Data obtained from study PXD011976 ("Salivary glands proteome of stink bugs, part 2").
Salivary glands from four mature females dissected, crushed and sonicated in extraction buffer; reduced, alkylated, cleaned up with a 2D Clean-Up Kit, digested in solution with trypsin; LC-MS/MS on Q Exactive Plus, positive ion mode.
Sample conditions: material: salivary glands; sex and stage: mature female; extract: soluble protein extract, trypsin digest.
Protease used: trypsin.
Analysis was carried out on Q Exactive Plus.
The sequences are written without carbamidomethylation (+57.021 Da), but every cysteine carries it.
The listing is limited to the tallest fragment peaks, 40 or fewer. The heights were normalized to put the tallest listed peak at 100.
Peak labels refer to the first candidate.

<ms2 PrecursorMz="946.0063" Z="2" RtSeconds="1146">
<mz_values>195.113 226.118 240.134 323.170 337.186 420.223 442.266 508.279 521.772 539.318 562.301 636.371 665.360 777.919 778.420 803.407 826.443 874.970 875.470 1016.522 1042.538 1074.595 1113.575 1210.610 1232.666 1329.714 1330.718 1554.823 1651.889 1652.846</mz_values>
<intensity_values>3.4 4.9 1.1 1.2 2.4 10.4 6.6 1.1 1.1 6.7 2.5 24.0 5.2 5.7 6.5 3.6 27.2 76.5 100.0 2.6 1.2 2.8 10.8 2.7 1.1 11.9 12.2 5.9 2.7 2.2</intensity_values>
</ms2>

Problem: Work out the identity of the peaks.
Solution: 195.113 (int PP), 226.118 (int PQ), 240.134 (b3), 323.170 (int PPQ), 337.186 (b4), 420.223 (int PPPQ), 442.266 (y4), 539.318 (y5), 562.301 (b6), 636.371 (y6), 665.360 (y15^2), 777.919 (y17^2), 778.420 (y17^2+i), 826.443 (y18^2), 874.970 (y19^2), 875.470 (y19^2+i), 1042.538 (b12), 1074.595 (y12), 1113.575 (b13), 1232.666 (y14), 1329.714 (y15), 1330.718 (y15+i), 1554.823 (y17), 1651.889 (y18)

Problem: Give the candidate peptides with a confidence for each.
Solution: AAPPPQPSAGAPAAAPPPPTK
Probability correct: 0.99
Other contenders: none

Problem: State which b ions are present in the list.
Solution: b3, b4, b6, b12 and b13.

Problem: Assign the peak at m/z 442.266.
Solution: What appears at m/z 442.266 is y4, namely the last 4 residues (PPTK), charge 1+.

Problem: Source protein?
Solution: Dihydrolipoyllysine-residue succinyltransferase component of 2-oxoglutarate dehydrogenase complex, mitochondrial (NEZAVI_LOCUS3552, A0A9P0EA78), residues 174 to 194.

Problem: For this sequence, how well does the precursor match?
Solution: Referenced to the computed m/z of 946.0072, the error is -1.0 ppm.